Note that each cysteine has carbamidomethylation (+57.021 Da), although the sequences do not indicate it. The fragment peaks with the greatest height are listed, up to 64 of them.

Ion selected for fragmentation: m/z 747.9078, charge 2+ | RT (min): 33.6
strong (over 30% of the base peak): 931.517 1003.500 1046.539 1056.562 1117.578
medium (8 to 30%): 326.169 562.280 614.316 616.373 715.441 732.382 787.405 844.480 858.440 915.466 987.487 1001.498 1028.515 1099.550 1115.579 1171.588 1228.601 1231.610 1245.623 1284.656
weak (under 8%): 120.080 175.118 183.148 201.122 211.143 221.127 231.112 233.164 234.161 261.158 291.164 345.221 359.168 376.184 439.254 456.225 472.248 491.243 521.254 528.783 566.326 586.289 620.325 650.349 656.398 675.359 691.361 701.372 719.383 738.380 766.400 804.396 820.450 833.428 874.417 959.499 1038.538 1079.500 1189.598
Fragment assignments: a2 183.148, b2 211.143, y3 291.164, internal PLD 326.169, b4 439.254, y5 491.243, y11^2 528.783, y6 562.280, internal PNLGLA 566.326, y12^2 586.289, b6 650.349, y7 675.359, y14^2 691.361, y8 732.382, b8 820.450, y10 959.499, y11-H2O 1038.538, y11 1056.562, y12 1171.588, y13 1284.656
Top hit: IPLDPNLGLAAESGK 99%
Formula: C66H111N17O22
Mass error: -5.3 ppm
Share of listed intensity explained: 26%
Cleavages seen: 11 of 14
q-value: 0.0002
From protein: Cytosolic Fe-S cluster assembly factor NBP35 (NBP35, A0A7S0VDQ3)

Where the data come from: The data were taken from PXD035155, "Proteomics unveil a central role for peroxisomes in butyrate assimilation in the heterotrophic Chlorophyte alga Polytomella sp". The biological source of the sample is Polytomella sp. SAG 198.80. Sample details: strain: SAG 198.80; material: cells; medium: HAP medium with acetate (1 gC/L); time: exponential growth phase. Proteolytic enzyme: trypsin. Acquisition was done on Q Exactive HF.